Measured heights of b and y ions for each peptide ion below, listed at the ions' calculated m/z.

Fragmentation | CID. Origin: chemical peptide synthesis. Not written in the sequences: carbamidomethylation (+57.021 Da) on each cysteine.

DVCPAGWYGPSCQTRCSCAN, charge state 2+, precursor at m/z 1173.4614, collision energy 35
Masse 364.129, Int. 1 "y3"
Masse 375.133, Int. 1 "b3"
Masse 451.161, Int. 1 "y4"
Masse 472.186, Int. 1 "b4"
Masse 543.223, Int. 1 "b5"
Masse 600.245, Int. 1 "b6"
Masse 611.191, Int. 1 "y5"
Masse 622.234, Int. 1 "y10²⁺"
Masse 699.271, Int. 1 "y12²⁺"
Masse 767.292, Int. 2 "y6"
Masse 786.324, Int. 3 "b7"
Masse 868.340, Int. 1 "y7"
Masse 868.369, Int. 1 "b15²⁺"
Masse 873.843, Int. 1 "y14²⁺"
Masse 902.353, Int. 2 "y15²⁺"
Masse 937.872, Int. 1 "y16²⁺"
Masse 948.385, Int. 1 "b16²⁺"
Masse 949.387, Int. 8 "b8"
Masse 986.398, Int. 29 "y17²⁺"
Masse 991.901, Int. 1 "b17²⁺"
Masse 996.399, Int. 1 "y8"
Masse 1006.409, Int. 4 "b9"
Masse 1066.414, Int. 21 "y18²⁺"
Masse 1071.916, Int. 4 "b18²⁺"
Masse 1103.462, Int. 1 "b10"
Masse 1107.435, Int. 17 "b19²⁺"
Masse 1115.948, Int. 8 "y19²⁺"
Masse 1156.429, Int. 100 "y9"

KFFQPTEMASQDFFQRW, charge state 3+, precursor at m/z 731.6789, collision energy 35
Masse 205.097, Int. 1 "y1"
Masse 245.132, Int. 1 "y3²⁺"
Masse 276.152, Int. 1 "b4²⁺"
Masse 276.171, Int. 1 "b2"
Masse 318.666, Int. 1 "y4²⁺"
Masse 361.198, Int. 15 "y2"
Masse 375.203, Int. 1 "b6²⁺"
Masse 392.200, Int. 1 "y5²⁺"
Masse 423.239, Int. 3 "b3"
Masse 439.724, Int. 1 "b7²⁺"
Masse 449.714, Int. 1 "y6²⁺"
Masse 489.257, Int. 16 "y3"
Masse 505.244, Int. 4 "b8²⁺"
Masse 513.743, Int. 3 "y7²⁺"
Masse 540.763, Int. 4 "b9²⁺"
Masse 551.298, Int. 12 "b4"
Masse 557.259, Int. 4 "y8²⁺"
Masse 584.279, Int. 11 "b10²⁺"
Masse 592.778, Int. 1 "y9²⁺"
Masse 636.325, Int. 22 "y4"
Masse 648.308, Int. 13 "b11²⁺"
Masse 648.350, Int. 13 "b5"
Masse 658.298, Int. 6 "y10²⁺"
Masse 705.822, Int. 22 "b12²⁺"
Masse 722.819, Int. 1 "y11²⁺"
Masse 749.398, Int. 1 "b6"
Masse 773.343, Int. 1 "y12²⁺"
Masse 779.356, Int. 23 "b13²⁺"
Masse 783.394, Int. 13 "y5"
Masse 821.870, Int. 16 "y13²⁺"
Masse 852.890, Int. 18 "b14²⁺"
Masse 878.441, Int. 4 "b7"
Masse 885.899, Int. 3 "y14²⁺"
Masse 898.421, Int. 18 "y6"
Masse 916.919, Int. 34 "b15²⁺"
Masse 959.433, Int. 1 "y15²⁺"
Masse 994.970, Int. 100 "b16²⁺"
Masse 1009.481, Int. 4 "b8"
Masse 1026.479, Int. 10 "y7"
Masse 1032.967, Int. 1 "y16²⁺"
Masse 1080.518, Int. 4 "b9"
Masse 1113.511, Int. 3 "y8"
Masse 1167.550, Int. 4 "b10"
Masse 1184.548, Int. 1 "y9"
Masse 1295.609, Int. 1 "b11"
Masse 1315.589, Int. 1 "y10"
Masse 1410.636, Int. 1 "b12"
Masse 1444.631, Int. 1 "y11"
Masse 1545.679, Int. 1 "y12"
Masse 1557.704, Int. 1 "b13"
Masse 1704.773, Int. 1 "b14"

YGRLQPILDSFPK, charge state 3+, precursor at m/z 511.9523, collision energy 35
Masse 147.113, Int. 1 "y1"
Masse 189.100, Int. 1 "b3²⁺"
Masse 196.121, Int. 1 "y3²⁺"
Masse 221.092, Int. 1 "b2"
Masse 245.642, Int. 1 "b4²⁺"
Masse 297.150, Int. 1 "y5²⁺"
Masse 309.672, Int. 1 "b5²⁺"
Masse 353.692, Int. 7 "y6²⁺"
Masse 377.193, Int. 1 "b3"
Masse 391.234, Int. 1 "y3"
Masse 414.740, Int. 100 "b7²⁺"
Masse 458.761, Int. 65 "y8²⁺"
Masse 471.282, Int. 19 "b8²⁺"
Masse 478.266, Int. 9 "y4"
Masse 490.277, Int. 2 "b4"
Masse 528.795, Int. 4 "b9²⁺"
Masse 572.311, Int. 2 "b10²⁺"
Masse 579.332, Int. 1 "y10²⁺"
Masse 593.293, Int. 28 "y5"
Masse 618.336, Int. 38 "b5"
Masse 645.846, Int. 1 "b11²⁺"
Masse 657.382, Int. 1 "y11²⁺"
Masse 685.893, Int. 6 "y12²⁺"
Masse 694.372, Int. 1 "b12²⁺"
Masse 706.377, Int. 88 "y6"
Masse 715.389, Int. 1 "b6"
Masse 819.461, Int. 3 "y7"
Masse 828.473, Int. 5 "b7"
Masse 916.514, Int. 14 "y8"
Masse 941.557, Int. 1 "b8"
Masse 1044.572, Int. 1 "y9"
Masse 1056.584, Int. 1 "b9"
Masse 1143.616, Int. 1 "b10"
Masse 1290.684, Int. 1 "b11"

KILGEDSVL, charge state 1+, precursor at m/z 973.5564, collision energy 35
Masse 318.202, Int. 1 "y3"
Masse 355.270, Int. 2 "b3"
Masse 412.292, Int. 1 "b4"
Masse 433.229, Int. 1 "y4"
Masse 541.334, Int. 8 "b5"
Masse 562.272, Int. 1 "y5"
Masse 619.293, Int. 1 "y6"
Masse 656.361, Int. 24 "b6"
Masse 732.377, Int. 7 "y7"
Masse 743.393, Int. 10 "b7"
Masse 842.462, Int. 100 "b8"
Masse 845.461, Int. 4 "y8"

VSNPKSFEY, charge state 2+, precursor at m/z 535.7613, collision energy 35
Masse 182.081, Int. 24 "y1"
Masse 187.108, Int. 5 "b2"
Masse 263.653, Int. 1 "b5²⁺"
Masse 301.151, Int. 4 "b3"
Masse 307.169, Int. 1 "b6²⁺"
Masse 311.124, Int. 2 "y2"
Masse 337.163, Int. 1 "y5²⁺"
Masse 398.203, Int. 1 "b4"
Masse 445.224, Int. 12 "b8²⁺"
Masse 458.192, Int. 1 "y3"
Masse 526.298, Int. 1 "b5"
Masse 545.224, Int. 1 "y4"
Masse 613.330, Int. 2 "b6"
Masse 673.319, Int. 2 "y5"
Masse 760.399, Int. 13 "b7"
Masse 770.372, Int. 44 "y6"
Masse 884.415, Int. 24 "y7"
Masse 889.441, Int. 100 "b8"
Masse 971.447, Int. 6 "y8"

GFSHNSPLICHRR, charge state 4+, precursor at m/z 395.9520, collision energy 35
Masse 156.765, Int. 1 "y3³⁺"
Masse 166.114, Int. 1 "y2²⁺"
Masse 175.119, Int. 1 "y1"
Masse 205.097, Int. 6 "b2"
Masse 210.108, Int. 1 "y4³⁺"
Masse 215.098, Int. 1 "b4²⁺"
Masse 247.803, Int. 1 "y5³⁺"
Masse 272.119, Int. 1 "b5²⁺"
Masse 285.497, Int. 1 "y6³⁺"
Masse 292.129, Int. 1 "b3"
Masse 314.658, Int. 1 "y4²⁺"
Masse 315.635, Int. 3 "b6²⁺"
Masse 317.848, Int. 9 "y7³⁺"
Masse 331.220, Int. 1 "y2"
Masse 346.859, Int. 2 "y8³⁺"
Masse 364.162, Int. 2 "b7²⁺"
Masse 371.200, Int. 10 "y5²⁺"
Masse 384.873, Int. 1 "y9³⁺"
Masse 417.529, Int. 1 "b11³⁺"
Masse 420.704, Int. 1 "b8²⁺"
Masse 427.743, Int. 9 "y6²⁺"
Masse 429.188, Int. 1 "b4"
Masse 430.560, Int. 1 "y10³⁺"
Masse 459.570, Int. 100 "y11³⁺"
Masse 468.279, Int. 1 "y3"
Masse 469.563, Int. 1 "b12³⁺"
Masse 476.269, Int. 22 "y7²⁺"
Masse 508.593, Int. 2 "y12³⁺"
Masse 519.785, Int. 2 "y8²⁺"
Masse 543.231, Int. 1 "b5"
Masse 557.261, Int. 1 "b10²⁺"
Masse 576.806, Int. 1 "y9²⁺"
Masse 628.310, Int. 1 "y4"
Masse 630.263, Int. 1 "b6"
Masse 645.336, Int. 1 "y10²⁺"
Masse 703.841, Int. 1 "b12²⁺"
Masse 727.316, Int. 1 "b7"
Masse 840.400, Int. 1 "b8"

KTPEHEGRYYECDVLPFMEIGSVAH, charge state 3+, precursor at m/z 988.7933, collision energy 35
Masse 292.164, Int. 1 "y6²⁺"
Masse 297.156, Int. 1 "b5²⁺"
Masse 326.182, Int. 1 "y3"
Masse 327.203, Int. 1 "b3"
Masse 361.677, Int. 1 "b6²⁺"
Masse 390.188, Int. 1 "b7²⁺"
Masse 413.214, Int. 1 "y4"
Masse 422.205, Int. 1 "y8²⁺"
Masse 456.245, Int. 1 "b4"
Masse 468.238, Int. 1 "b8²⁺"
Masse 470.236, Int. 3 "y5"
Masse 544.266, Int. 4 "y10²⁺"
Masse 583.320, Int. 4 "y6"
Masse 593.304, Int. 1 "b5"
Masse 600.808, Int. 3 "y11²⁺"
Masse 631.302, Int. 2 "b10²⁺"
Masse 650.342, Int. 1 "y12²⁺"
Masse 695.823, Int. 3 "b11²⁺"
Masse 712.362, Int. 3 "y7"
Masse 722.347, Int. 2 "b6"
Masse 775.838, Int. 2 "b12²⁺"
Masse 779.368, Int. 1 "b7"
Masse 833.352, Int. 19 "b13²⁺"
Masse 843.403, Int. 8 "y8"
Masse 852.392, Int. 1 "y15²⁺"
Masse 882.886, Int. 27 "b14²⁺"
Masse 935.469, Int. 3 "b8"
Masse 939.428, Int. 100 "b15²⁺"
Masse 990.471, Int. 1 "y9"
Masse 1015.455, Int. 1 "y17²⁺"
Masse 1061.489, Int. 4 "b17²⁺"
Masse 1087.524, Int. 65 "y10"
Masse 1093.506, Int. 1 "y18²⁺"
Masse 1098.533, Int. 1 "b9"
Masse 1122.017, Int. 6 "y19²⁺"
Masse 1127.009, Int. 3 "b18²⁺"
Masse 1186.538, Int. 2 "y20²⁺"
Masse 1191.530, Int. 13 "b19²⁺"
Masse 1200.608, Int. 13 "y11"
Masse 1248.072, Int. 9 "b20²⁺"
Masse 1255.067, Int. 10 "y21²⁺"
Masse 1261.596, Int. 1 "b10"
Masse 1276.583, Int. 4 "b21²⁺"
Masse 1299.677, Int. 8 "y12"
Masse 1320.099, Int. 3 "b22²⁺"
Masse 1368.115, Int. 33 "y23²⁺"
Masse 1369.633, Int. 16 "b23²⁺"
Masse 1390.639, Int. 1 "b11"
Masse 1405.152, Int. 34 "b24²⁺"
Masse 1414.703, Int. 2 "y13"
Masse 1418.639, Int. 3 "y24²⁺"
Masse 1550.669, Int. 1 "b12"
Masse 1574.734, Int. 2 "y14"
Masse 1665.696, Int. 1 "b13"
Masse 1703.777, Int. 1 "y15"
Masse 1764.765, Int. 1 "b14"
Masse 1866.840, Int. 1 "y16"
Masse 1877.849, Int. 2 "b15"

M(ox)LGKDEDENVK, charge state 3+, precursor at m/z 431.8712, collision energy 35
Masse 147.113, Int. 2 "y1"
Masse 223.625, Int. 1 "b4²⁺"
Masse 245.137, Int. 3 "y4²⁺"
Masse 246.181, Int. 3 "y2"
Masse 261.127, Int. 8 "b2"
Masse 281.139, Int. 1 "b5²⁺"
Masse 302.650, Int. 3 "y5²⁺"
Masse 318.148, Int. 3 "b3"
Masse 345.660, Int. 4 "b6²⁺"
Masse 360.224, Int. 4 "y3"
Masse 367.172, Int. 3 "y6²⁺"
Masse 403.173, Int. 10 "b7²⁺"
Masse 424.685, Int. 2 "y7²⁺"
Masse 446.243, Int. 1 "b4"
Masse 467.695, Int. 2 "b8²⁺"
Masse 489.267, Int. 8 "y4"
Masse 517.243, Int. 100 "y9²⁺"
Masse 524.716, Int. 6 "b9²⁺"
Masse 561.270, Int. 4 "b5"
Masse 573.786, Int. 25 "y10²⁺"
Masse 574.250, Int. 25 "b10²⁺"
Masse 604.294, Int. 7 "y5"
Masse 690.313, Int. 1 "b6"
Masse 733.336, Int. 1 "y6"
Masse 805.340, Int. 1 "b7"
Masse 848.363, Int. 1 "y7"
Masse 934.382, Int. 1 "b8"
Masse 1033.480, Int. 1 "y9"

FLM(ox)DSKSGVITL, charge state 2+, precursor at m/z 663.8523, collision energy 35
Masse 233.150, Int. 42 "y2"
Masse 261.160, Int. 7 "b2"
Masse 346.234, Int. 13 "y3"
Masse 359.229, Int. 1 "y7²⁺"
Masse 408.195, Int. 7 "b3"
Masse 413.194, Int. 1 "b7²⁺"
Masse 441.705, Int. 1 "b8²⁺"
Masse 445.302, Int. 1 "y4"
Masse 460.258, Int. 1 "y9²⁺"
Masse 491.239, Int. 4 "b9²⁺"
Masse 502.324, Int. 2 "y5"
Masse 523.222, Int. 12 "b4"
Masse 533.776, Int. 34 "y10²⁺"
Masse 547.781, Int. 20 "b10²⁺"
Masse 589.356, Int. 64 "y6"
Masse 590.318, Int. 9 "y11²⁺"
Masse 598.305, Int. 100 "b11²⁺"
Masse 610.254, Int. 14 "b5"
Masse 717.451, Int. 10 "y7"
Masse 738.349, Int. 9 "b6"
Masse 804.483, Int. 8 "y8"
Masse 825.381, Int. 4 "b7"
Masse 882.403, Int. 3 "b8"
Masse 919.509, Int. 17 "y9"
Masse 981.471, Int. 39 "b9"
Masse 1066.545, Int. 22 "y10"
Masse 1094.555, Int. 67 "b10"
Masse 1179.629, Int. 1 "y11"
Masse 1195.603, Int. 1 "b11"

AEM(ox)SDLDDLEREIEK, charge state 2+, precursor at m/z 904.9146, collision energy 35
Masse 276.155, Int. 9 "y2"
Masse 348.122, Int. 8 "b3"
Masse 389.239, Int. 10 "y3"
Masse 435.154, Int. 2 "b4"
Masse 458.759, Int. 2 "y7²⁺"
Masse 516.272, Int. 3 "y8²⁺"
Masse 518.282, Int. 6 "y4"
Masse 550.181, Int. 21 "b5"
Masse 630.328, Int. 17 "y10²⁺"
Masse 646.277, Int. 5 "b11²⁺"
Masse 663.265, Int. 13 "b6"
Masse 674.383, Int. 49 "y5"
Masse 687.841, Int. 4 "y11²⁺"
Masse 710.798, Int. 18 "b12²⁺"
Masse 731.357, Int. 12 "y12²⁺"
Masse 767.341, Int. 3 "b13²⁺"
Masse 778.292, Int. 23 "b7"
Masse 803.426, Int. 17 "y6"
Masse 804.875, Int. 82 "y13²⁺"
Masse 831.862, Int. 6 "b14²⁺"
Masse 869.396, Int. 6 "y14²⁺"
Masse 893.319, Int. 21 "b8"
Masse 916.510, Int. 74 "y7"
Masse 1006.403, Int. 3 "b9"
Masse 1031.537, Int. 100 "y8"
Masse 1135.446, Int. 7 "b10"
Masse 1146.564, Int. 33 "y9"
Masse 1259.648, Int. 57 "y10"
Masse 1291.547, Int. 10 "b11"
Masse 1374.675, Int. 10 "y11"
Masse 1420.590, Int. 19 "b12"
Masse 1461.707, Int. 13 "y12"
Masse 1533.674, Int. 39 "b13"
Masse 1608.742, Int. 1 "y13"
Masse 1662.716, Int. 30 "b14"

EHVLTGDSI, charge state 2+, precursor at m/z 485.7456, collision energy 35
Masse 219.134, Int. 40 "y2"
Masse 240.134, Int. 2 "b4²⁺"
Masse 267.109, Int. 6 "b2"
Masse 319.169, Int. 1 "b6²⁺"
Masse 334.161, Int. 6 "y3"
Masse 366.177, Int. 18 "b3"
Masse 376.682, Int. 4 "b7²⁺"
Masse 391.182, Int. 12 "y4"
Masse 420.198, Int. 80 "b8²⁺"
Masse 479.261, Int. 18 "b4"
Masse 492.230, Int. 10 "y5"
Masse 580.309, Int. 35 "b5"
Masse 605.314, Int. 10 "y6"
Masse 637.330, Int. 8 "b6"
Masse 704.383, Int. 4 "y7"
Masse 752.357, Int. 57 "b7"
Masse 839.389, Int. 100 "b8"